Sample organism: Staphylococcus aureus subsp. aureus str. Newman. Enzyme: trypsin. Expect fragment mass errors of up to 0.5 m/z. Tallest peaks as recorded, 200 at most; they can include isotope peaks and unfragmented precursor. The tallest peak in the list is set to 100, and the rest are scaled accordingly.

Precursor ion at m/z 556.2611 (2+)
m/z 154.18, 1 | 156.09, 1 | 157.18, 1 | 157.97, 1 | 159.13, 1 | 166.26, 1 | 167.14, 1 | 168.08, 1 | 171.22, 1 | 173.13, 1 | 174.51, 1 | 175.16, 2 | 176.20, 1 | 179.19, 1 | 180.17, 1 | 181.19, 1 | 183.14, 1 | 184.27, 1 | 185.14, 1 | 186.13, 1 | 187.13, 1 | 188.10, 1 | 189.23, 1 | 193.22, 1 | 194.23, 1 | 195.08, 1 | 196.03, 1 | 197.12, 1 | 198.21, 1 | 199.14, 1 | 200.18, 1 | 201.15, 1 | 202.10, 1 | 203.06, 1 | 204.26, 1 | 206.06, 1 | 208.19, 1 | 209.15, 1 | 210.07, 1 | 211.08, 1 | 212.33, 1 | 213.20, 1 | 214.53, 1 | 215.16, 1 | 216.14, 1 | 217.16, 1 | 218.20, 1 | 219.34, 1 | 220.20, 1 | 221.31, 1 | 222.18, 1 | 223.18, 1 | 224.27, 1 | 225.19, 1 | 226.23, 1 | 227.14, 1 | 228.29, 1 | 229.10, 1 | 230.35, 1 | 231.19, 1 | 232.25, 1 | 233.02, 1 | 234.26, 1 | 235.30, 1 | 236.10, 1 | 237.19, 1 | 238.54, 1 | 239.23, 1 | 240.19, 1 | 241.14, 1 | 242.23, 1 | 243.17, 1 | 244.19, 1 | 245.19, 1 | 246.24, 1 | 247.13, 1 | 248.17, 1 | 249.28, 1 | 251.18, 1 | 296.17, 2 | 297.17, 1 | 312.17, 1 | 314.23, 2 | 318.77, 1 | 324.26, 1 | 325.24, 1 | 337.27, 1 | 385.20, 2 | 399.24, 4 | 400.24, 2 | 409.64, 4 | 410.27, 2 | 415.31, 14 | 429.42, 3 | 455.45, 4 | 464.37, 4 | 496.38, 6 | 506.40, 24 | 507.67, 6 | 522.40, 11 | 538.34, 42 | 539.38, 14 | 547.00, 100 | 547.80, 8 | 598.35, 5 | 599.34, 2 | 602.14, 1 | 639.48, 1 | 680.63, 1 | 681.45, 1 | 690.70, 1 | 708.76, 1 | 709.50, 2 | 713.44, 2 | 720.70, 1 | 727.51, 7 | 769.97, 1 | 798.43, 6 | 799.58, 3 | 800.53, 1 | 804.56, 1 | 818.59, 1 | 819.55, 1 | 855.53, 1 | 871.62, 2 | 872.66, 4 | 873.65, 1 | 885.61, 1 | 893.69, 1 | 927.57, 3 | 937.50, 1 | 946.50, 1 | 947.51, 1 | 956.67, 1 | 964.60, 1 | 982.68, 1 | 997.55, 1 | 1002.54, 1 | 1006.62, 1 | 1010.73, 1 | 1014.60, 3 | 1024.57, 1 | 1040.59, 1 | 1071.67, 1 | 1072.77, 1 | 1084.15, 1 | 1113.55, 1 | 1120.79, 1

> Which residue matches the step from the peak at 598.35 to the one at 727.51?
The match is glutamate (E): gap 129.16, residue mass 129.04.

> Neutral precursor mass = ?
From (m/z − 1.00728) × 2 we get 1110.508 Da.

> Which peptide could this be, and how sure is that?
  PSEAEAQSHR: almost certain

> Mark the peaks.
175.16 [y1], 385.20 [b4], 399.24 [y3], 400.24 [y3 iso1], 455.45 [y8-H2O²⁺], 464.37 [y8²⁺], 496.38 [b5-H2O], 507.67 [y9²⁺], 547.00 [p-H2O²⁺], 598.35 [y5], 599.34 [y5 iso1], 727.51 [y6], 798.43 [y7], 799.58 [y7 iso1], 927.57 [y8], 1014.60 [y9]

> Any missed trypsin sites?
Missed cleavages: none.

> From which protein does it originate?
Proline--tRNA ligase (proS, A6QGG3), residues 15 to 24.

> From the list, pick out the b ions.
b4.

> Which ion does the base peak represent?
That peak, m/z 547.00, is p-H2O²⁺: the whole peptide after loss of water.